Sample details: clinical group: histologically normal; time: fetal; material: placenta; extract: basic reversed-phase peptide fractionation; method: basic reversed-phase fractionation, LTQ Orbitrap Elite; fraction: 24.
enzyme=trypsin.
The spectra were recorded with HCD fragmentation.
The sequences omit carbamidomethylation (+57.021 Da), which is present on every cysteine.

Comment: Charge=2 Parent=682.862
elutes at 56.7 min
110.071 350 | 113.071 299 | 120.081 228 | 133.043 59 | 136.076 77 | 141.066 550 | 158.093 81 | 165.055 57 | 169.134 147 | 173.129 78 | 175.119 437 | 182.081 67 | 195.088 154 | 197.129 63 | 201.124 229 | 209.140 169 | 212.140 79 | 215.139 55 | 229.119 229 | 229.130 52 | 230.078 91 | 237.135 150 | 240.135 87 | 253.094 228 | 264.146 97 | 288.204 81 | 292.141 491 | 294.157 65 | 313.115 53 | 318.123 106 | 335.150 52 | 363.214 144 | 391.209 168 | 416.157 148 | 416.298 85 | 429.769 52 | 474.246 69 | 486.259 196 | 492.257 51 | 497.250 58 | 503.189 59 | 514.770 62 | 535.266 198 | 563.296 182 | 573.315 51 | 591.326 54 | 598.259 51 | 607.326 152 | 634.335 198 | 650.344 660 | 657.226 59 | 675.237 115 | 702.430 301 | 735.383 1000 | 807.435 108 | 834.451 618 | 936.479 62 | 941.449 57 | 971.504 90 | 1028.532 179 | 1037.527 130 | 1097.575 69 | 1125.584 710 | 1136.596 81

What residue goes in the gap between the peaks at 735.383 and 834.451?
For a gap of 99.068, the match is valine (V), with residue mass 99.068.

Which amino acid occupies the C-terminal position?
Arginine (R)

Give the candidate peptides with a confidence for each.
[+43.0058]-PVPGHVTVSICR
Probability correct: 0.99

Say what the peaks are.
y1 175.12; y2 335.15; y4 535.27; y5 634.34; y6 735.38; y7 834.45; y8 971.50; y8 2+ 486.26; y9 1028.53; y9 2+ 514.77; y10 1125.58; y10 2+ 563.30; b1 141.07; b2 240.14; y1-NH3 158.09; y2-NH3 318.12; a1 113.07; a2 212.14; internal VP-CO 169.13; internal VT-CO 173.13; internal GH 195.09; internal VP 197.13; internal VT 201.12; internal HV-CO 209.14; internal HV 237.14; internal PGH 292.14; internal GHV 294.16; internal VPGH 391.21; internal PGHVT 492.26; internal PGHVTV 591.33; immonium H 110.07; immonium C(cam) 133.04